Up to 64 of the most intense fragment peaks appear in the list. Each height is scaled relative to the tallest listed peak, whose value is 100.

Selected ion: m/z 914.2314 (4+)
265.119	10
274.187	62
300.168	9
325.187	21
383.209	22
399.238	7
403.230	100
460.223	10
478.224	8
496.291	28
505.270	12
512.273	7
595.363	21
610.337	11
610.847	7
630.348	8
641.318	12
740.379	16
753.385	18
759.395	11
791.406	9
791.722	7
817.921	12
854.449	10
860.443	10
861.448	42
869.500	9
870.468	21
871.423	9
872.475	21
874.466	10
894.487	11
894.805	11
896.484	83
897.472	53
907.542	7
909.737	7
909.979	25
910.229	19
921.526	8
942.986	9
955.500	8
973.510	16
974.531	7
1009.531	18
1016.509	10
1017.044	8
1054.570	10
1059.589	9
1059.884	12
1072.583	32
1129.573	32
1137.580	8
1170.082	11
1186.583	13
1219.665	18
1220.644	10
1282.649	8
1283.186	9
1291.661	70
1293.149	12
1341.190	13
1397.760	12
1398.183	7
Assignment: EYGKPVWIVPLNPEFHLTEGQPLHLEGTVEPK, very strong, 99%
PTMs: none
Chemical formula: C171H257N41O48
Error: +1.0 ppm
Matched intensity: 56%
Bond coverage: 16 of 31
From protein: Titin (PSYICH_LOCUS13344, A0A9P0D1M7)
Protein positions: 2869-2900
Species: Psylliodes chrysocephalus
Fragment annotation:
a2: 265.12
WI internal: 300.17
PLN internal: 325.19
PVW internal: 383.21
VWI internal: 399.24
b4-H2O: 460.22
b4: 478.22
PVWI internal: 496.29
y9^2: 505.27
PVWIV internal: 595.36
y11^2: 610.34
y6: 630.35
y20^3: 753.39
y7: 759.40
y21^3: 791.41
y15^2: 817.92
y8-H2O: 854.45
b7: 860.44
y23^3: 861.45
y8: 872.48
y16^2: 874.47
p-H2O^4: 909.74
p-NH3^4: 909.98
p-NH3^4 13C: 910.23
y17^2: 942.99
b8-H2O: 955.50
b8: 973.51
y9: 1009.53
y18^2: 1016.51
b9-H2O: 1054.57
b9: 1072.58
y20^2: 1129.57
b30^3: 1137.58
y21^2: 1186.58
y11: 1219.67
y23-H2O^2: 1282.65
y23^2: 1291.66
y24^2: 1341.19
y25^2: 1397.76

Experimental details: The sample was obtained from Psylliodes chrysocephalus. Sample details: material: whole body, adult females (pool of 4). The protein sample was treated with trypsin for digestion. Tandem mass spectra were obtained on Q Exactive by means of HCD fragmentation.